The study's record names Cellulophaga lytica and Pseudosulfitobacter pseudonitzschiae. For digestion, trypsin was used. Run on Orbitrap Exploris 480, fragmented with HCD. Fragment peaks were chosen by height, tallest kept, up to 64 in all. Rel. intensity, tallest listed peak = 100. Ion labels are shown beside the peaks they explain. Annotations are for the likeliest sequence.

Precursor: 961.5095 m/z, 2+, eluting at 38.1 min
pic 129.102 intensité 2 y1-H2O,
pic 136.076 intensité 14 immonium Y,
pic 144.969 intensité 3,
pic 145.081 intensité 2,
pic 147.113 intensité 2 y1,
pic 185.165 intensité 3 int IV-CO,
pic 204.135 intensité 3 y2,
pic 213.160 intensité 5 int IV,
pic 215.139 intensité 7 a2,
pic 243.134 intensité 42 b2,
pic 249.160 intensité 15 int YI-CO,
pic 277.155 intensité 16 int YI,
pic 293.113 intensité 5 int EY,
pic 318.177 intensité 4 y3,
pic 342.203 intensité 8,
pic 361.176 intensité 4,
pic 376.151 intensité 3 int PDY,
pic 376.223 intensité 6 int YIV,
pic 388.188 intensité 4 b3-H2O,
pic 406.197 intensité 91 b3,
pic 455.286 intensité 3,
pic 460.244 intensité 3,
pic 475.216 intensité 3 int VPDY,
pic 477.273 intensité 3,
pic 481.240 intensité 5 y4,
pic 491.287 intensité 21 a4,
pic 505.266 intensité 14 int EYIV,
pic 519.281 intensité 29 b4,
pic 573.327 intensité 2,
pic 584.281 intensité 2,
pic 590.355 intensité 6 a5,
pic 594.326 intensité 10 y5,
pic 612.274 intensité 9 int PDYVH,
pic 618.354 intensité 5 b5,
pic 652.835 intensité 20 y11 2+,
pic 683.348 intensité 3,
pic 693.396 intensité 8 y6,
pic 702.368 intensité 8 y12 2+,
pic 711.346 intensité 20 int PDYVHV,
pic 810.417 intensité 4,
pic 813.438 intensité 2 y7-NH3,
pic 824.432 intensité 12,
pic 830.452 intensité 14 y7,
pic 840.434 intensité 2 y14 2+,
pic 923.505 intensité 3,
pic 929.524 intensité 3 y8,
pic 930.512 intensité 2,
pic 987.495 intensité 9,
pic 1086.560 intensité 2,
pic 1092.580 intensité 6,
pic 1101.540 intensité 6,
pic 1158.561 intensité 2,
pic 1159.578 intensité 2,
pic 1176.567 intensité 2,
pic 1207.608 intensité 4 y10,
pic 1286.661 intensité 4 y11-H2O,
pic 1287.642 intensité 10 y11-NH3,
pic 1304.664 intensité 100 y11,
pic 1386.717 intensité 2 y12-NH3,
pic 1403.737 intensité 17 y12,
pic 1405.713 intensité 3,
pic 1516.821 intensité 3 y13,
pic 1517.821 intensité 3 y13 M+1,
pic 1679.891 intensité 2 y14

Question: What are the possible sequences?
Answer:
1) LEYIVPDYVHVLYNGK (confidence 99%)

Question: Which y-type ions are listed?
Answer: y1, y2, y3, y4, y5, y6, y7, y8, y10, y11, y12, y13 and y14.